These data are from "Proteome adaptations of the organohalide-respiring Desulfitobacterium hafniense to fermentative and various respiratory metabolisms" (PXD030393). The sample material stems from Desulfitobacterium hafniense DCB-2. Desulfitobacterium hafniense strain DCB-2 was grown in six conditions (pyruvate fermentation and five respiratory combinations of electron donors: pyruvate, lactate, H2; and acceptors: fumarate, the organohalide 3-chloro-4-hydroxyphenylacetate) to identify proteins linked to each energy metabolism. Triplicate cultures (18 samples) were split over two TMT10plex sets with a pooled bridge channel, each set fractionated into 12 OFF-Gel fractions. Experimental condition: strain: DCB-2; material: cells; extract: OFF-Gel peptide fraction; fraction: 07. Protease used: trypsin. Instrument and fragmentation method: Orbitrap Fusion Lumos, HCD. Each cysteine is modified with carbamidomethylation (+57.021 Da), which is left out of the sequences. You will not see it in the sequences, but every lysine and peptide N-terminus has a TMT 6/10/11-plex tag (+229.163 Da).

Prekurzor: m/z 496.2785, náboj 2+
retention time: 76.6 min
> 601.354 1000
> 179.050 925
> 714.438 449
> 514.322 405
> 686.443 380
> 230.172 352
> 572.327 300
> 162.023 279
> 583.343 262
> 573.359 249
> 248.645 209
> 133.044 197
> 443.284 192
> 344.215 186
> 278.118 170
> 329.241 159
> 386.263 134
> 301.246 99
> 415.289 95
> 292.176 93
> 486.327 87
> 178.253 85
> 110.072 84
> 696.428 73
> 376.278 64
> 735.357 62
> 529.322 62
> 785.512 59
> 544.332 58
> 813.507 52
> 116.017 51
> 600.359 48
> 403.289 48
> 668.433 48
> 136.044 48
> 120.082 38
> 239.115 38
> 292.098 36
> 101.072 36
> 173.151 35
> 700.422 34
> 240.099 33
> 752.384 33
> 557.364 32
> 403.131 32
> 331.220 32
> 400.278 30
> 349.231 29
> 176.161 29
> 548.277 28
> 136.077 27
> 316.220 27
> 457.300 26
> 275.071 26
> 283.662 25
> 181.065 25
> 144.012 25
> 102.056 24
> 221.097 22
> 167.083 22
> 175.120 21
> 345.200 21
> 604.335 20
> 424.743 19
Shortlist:
* VGQSLVC: high
Modified residues: only the fixed ones; Elemental formula: C39[13C]4H75N10[15N]O13S; Monoisotopic mass: 990.5371 Da; Explained intensity: 65%; Neutral mass: 990.542 Da; Order not fixed by the main ion series: none
Marked peaks: 101.07 -> imm(Q) | 133.04 -> imm(C(cam)) | 179.05 -> y1 | 230.17 -> cleaved tag | 278.12 -> y2 | 301.25 -> a1 | 329.24 -> b1 | 386.26 -> b2 | 486.33 -> a3 | 514.32 -> b3 | 573.36 -> a4 | 583.34 -> b4-18 | 601.35 -> b4 | 686.44 -> a5 | 696.43 -> b5-18 | 714.44 -> b5 | 785.51 -> a6 | 813.51 -> b6